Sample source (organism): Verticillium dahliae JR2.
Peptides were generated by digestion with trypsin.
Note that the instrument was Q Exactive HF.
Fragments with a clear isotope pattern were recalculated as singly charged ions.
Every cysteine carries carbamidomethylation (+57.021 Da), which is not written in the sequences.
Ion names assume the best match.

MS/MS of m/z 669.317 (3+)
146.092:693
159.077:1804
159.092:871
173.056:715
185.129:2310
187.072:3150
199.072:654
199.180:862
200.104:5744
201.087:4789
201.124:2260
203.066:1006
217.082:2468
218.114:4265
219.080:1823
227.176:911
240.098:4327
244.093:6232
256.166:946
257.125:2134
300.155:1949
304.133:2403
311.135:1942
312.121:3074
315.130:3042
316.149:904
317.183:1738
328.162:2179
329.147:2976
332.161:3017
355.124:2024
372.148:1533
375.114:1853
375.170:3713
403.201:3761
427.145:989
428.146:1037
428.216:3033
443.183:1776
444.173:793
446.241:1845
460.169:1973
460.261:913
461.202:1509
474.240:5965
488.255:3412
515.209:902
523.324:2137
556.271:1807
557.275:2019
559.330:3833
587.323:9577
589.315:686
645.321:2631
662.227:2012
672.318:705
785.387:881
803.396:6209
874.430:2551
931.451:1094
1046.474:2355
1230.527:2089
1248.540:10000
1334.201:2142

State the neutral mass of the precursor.
Multiplying (m/z − 1.00728) by 3 gives a neutral mass of 2004.929 Da.

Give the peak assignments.
- b13, 1248.540
- b6, 587.323
- int(DQ), 244.093
- b8, 803.396
- b5, 474.240
- y2-H2O, 200.104
- y2-NH3, 201.087
- y2, 218.114
- a6, 559.330
- b4, 403.201
- int(GVM(ox)A), 375.170
- int(DA), 187.072
- int(ADQ), 315.130
- int(LADQ), 428.216
- int(M(ox)AI), 332.161
- y3-NH3, 329.147
- y6, 645.321
- b9, 874.430
- int(TD), 217.082
- int(GVM(ox)), 304.133
- b11, 1046.474
- int(AI), 185.129
- y3-H2O, 328.162
- b6-CH4SO, 523.324
- int(QQ), 257.125
- b13-H2O, 1230.527
- int(LAD), 300.155
- int(GDSD), 375.114
- a5, 446.241
- int(M(ox)A), 219.080
- int(DA-CO), 159.077
- y4-H2O, 443.183
- int(DQQ), 372.148
- y4, 461.202
- b10, 931.451
- int(DS), 203.066
- b3, 256.166
- int(IL), 227.176
- int(SDI), 316.149
- y5-NH3, 515.209
- b8-H2O, 785.387
- int(IL-CO), 199.180
- y4-NH3, 444.173
- int(GD), 173.056
- int(TD-H2O), 199.072

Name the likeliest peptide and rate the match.
VGVM(ox)AITDAGDSDILADQQA, firm, 99%

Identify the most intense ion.
For m/z 1248.540, the assignment is b13: the first 13 residues (VGVMAITDAGDSD), charge 1+.